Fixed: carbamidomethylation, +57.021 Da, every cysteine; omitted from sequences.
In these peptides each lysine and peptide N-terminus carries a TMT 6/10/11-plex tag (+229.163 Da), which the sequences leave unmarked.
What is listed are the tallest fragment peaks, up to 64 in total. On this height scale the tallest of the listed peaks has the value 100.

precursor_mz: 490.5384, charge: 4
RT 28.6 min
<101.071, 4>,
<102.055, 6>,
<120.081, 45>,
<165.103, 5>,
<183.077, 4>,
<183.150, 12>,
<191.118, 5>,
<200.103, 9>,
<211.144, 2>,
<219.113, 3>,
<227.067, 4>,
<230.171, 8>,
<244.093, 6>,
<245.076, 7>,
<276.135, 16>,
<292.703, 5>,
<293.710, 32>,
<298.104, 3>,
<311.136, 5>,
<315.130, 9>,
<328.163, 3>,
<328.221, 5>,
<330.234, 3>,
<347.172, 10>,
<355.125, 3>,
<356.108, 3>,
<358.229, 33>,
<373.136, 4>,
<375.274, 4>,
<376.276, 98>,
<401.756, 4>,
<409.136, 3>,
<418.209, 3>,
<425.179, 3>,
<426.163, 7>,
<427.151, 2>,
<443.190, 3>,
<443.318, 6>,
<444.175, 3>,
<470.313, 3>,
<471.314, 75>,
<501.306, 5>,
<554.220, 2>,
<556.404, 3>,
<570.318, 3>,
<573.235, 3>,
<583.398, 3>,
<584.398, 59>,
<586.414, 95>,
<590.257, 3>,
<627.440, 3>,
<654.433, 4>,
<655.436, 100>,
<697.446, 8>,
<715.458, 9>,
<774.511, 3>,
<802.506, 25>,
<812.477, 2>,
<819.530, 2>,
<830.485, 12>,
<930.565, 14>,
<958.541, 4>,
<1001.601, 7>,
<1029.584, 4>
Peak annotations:
376.276,y1 +K
586.414,y3 +PI
293.710,y3++
715.458,y4 +E
830.485,y5 +D
958.541,y6 +Q
1029.584,y7 +A
358.229,b1 +Q
471.314,b2 +L
584.398,b3 +L
655.436,b4 +A
802.506,b5 +F
930.565,b6 +Q
1001.601,b7 +A
697.446,y4-H2O
812.477,y5-H2O
570.318,y8-H2O++
330.234,a1
443.318,a2
556.404,a3
627.440,a4
774.511,a5
183.150,internal-PI-CO
191.118,internal-AF-CO
200.103,internal-QA
211.144,internal-PI
219.113,internal-AF
227.067,internal-DE-H2O
244.093,internal-QD
245.076,internal-DE
276.135,internal-FQ
315.130,internal-AQD
328.163,internal-QAQ
347.172,internal-AFQ
355.125,internal-QDE-H2O
373.136,internal-QDE
418.209,internal-AFQA
443.190,internal-QAQD
444.175,internal-AQDE
101.071,immonium Q
102.055,immonium E
120.081,immonium F
230.171,cleaved tag
Candidate: QLLAFQAQDEPIK
Est. probability: 99%
Mods: only the fixed ones
Elemental formula: C84[13C]8H149N19[15N]2O25
Calculated monoisotopic mass: 1958.1243 Da
Explained intensity: 91%
Protein: Ion transport domain-containing protein (CHLRE_10g434600v5, A0A2K3DA34)
Location: 349-361
Species: Chlamydomonas reinhardtii
Precursor neutral mass: 1958.124 Da

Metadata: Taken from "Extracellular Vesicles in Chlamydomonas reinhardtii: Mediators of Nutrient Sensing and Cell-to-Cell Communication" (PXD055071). The sample analysed here came from Chlamydomonas reinhardtii. Experimental condition: material: extracellular vesicles from culture medium. The enzyme used for digestion was trypsin. Spectra were recorded on Orbitrap Fusion using HCD fragmentation.